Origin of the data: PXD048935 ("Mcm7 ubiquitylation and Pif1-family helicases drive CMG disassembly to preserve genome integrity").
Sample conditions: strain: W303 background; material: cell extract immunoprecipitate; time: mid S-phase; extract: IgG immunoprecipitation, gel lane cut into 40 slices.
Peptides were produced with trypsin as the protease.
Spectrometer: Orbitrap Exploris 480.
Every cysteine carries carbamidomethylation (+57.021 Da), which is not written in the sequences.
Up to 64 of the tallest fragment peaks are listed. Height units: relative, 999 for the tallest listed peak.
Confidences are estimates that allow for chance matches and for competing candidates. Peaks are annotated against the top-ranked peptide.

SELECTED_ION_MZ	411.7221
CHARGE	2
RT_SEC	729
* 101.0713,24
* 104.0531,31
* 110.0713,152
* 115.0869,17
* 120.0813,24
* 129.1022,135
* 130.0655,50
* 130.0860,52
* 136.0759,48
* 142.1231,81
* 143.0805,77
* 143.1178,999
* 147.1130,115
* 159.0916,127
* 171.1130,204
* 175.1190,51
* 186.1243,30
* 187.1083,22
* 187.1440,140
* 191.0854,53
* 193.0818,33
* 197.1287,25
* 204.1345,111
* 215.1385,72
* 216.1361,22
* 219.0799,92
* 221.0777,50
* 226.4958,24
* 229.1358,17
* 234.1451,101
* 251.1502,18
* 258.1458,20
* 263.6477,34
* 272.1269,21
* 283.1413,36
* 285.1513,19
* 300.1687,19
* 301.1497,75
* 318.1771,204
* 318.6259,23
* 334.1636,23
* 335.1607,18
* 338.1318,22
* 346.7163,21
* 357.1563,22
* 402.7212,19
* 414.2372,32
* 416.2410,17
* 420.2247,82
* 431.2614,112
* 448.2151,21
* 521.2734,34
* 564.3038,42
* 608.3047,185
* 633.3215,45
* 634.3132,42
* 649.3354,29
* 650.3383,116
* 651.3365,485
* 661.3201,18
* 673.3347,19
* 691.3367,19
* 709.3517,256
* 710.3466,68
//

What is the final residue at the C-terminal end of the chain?
That is lysine (K).

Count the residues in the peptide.
It contains 7 residues.

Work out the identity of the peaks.
147.1130 y1
234.1451 y2
420.2247 y3
521.2734 y4
608.3047 y5
709.3517 y6
215.1385 b2
129.1022 y1-H2O
130.0860 y1-NH3
216.1361 y2-H2O
691.3367 y6-H2O
197.1287 b2-H2O
187.1440 a2
402.7212 prec-H2O 2+
159.0916 Imm-W

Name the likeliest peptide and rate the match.
* ITSTWSK (0.99)

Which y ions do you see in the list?
y1, y2, y3, y4, y5 and y6.